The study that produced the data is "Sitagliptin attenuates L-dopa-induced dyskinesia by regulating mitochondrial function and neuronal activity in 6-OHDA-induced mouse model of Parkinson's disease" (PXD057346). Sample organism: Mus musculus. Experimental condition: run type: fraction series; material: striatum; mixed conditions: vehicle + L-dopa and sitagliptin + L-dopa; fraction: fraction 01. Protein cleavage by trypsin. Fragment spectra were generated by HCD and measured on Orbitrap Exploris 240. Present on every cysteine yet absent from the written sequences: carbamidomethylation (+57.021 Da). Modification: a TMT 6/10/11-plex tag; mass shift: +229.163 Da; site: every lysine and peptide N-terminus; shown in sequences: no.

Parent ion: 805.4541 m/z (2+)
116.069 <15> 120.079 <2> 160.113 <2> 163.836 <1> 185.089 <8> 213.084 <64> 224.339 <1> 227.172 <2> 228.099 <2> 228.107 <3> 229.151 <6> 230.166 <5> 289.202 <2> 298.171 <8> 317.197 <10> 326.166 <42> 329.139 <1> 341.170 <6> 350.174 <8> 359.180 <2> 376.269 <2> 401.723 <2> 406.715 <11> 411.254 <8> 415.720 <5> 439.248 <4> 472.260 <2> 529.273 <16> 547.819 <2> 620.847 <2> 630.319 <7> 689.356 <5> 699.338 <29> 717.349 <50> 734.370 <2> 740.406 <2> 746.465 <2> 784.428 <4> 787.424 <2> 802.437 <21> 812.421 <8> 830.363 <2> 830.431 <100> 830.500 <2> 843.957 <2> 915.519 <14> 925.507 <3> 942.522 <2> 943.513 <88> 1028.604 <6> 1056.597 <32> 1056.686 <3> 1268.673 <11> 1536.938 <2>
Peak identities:
116.07 y_1 +P
229.15 y_2 +L
317.20 b_1 +S
529.27 b_3 +PD
630.32 b_4 +T
717.35 b_5 +S
830.43 b_6 +L
943.51 b_7 +L
1056.60 b_8 +L
1268.67 b_10 +PD
439.25 y_4-18
699.34 b_5-18
812.42 b_6-18
925.51 b_7-18
289.20 a_1
689.36 a_5
802.44 a_6
915.52 a_7
1028.60 a_8
185.09 PD-28 internal
213.08 PD internal
227.17 LL internal
326.17 LPD internal
230.17 tag ion
Candidate peptides: {"SPDTSLLLPDLLP": 0.99}
Modified residues: only the fixed ones
Chemical formula: C71[13C]4H125N14[15N]O23
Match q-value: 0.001
Protein: AP2-associated protein kinase 1 (Aak1, Q3UHJ0)
Observed mass: 1608.894 Da